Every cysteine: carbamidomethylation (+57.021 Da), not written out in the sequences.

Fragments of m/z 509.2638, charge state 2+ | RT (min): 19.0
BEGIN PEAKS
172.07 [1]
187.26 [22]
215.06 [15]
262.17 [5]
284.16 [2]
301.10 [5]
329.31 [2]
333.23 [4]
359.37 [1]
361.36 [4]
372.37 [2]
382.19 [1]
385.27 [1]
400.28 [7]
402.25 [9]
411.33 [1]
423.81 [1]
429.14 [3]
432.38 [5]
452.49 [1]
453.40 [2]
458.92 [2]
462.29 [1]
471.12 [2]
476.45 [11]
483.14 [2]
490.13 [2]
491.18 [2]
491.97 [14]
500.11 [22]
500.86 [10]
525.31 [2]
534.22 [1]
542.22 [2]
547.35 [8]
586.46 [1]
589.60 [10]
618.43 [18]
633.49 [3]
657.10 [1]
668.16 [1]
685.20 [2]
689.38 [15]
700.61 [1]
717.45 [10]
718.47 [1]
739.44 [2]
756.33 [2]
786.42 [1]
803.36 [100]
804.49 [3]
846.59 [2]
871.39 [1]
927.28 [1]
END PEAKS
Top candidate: TLNAADVGEK
Certainty: very high, 99%
Precursor error: -0.8 ppm | Intensity explained: 66% | Cleavages seen: 6 of 9 | Order not shown by the fragments: T1-L2, G8-K10
Fragment annotation: a2 at 187.26; b2 at 215.06; b3 at 329.31; y3 at 333.23; b4 at 400.28; y8++ at 402.25; y4 at 432.38; b5 at 471.12; parent-H2O++ at 500.11; y5 at 547.35; y6 at 618.43; b7 at 685.20; y7 at 689.38; y8 at 803.36; y8 M+1 at 804.49

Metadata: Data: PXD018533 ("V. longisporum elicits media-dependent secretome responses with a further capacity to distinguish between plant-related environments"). This sample is of Verticillium longisporum origin. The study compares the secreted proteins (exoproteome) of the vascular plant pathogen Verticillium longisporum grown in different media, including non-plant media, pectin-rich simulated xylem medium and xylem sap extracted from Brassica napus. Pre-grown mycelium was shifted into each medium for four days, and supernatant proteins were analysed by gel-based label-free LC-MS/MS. Conditions of this sample: strain: Vl43; material: culture supernatant (exoproteome); medium: simulated xylem medium; time: 4 days in test medium after 4 days pre-culture. The proteins had been digested by trypsin. Fragmentation was carried out by CID, with LTQ Orbitrap Velos as the instrument. Low-resolution MS/MS; allow 0.5 m/z on fragment masses.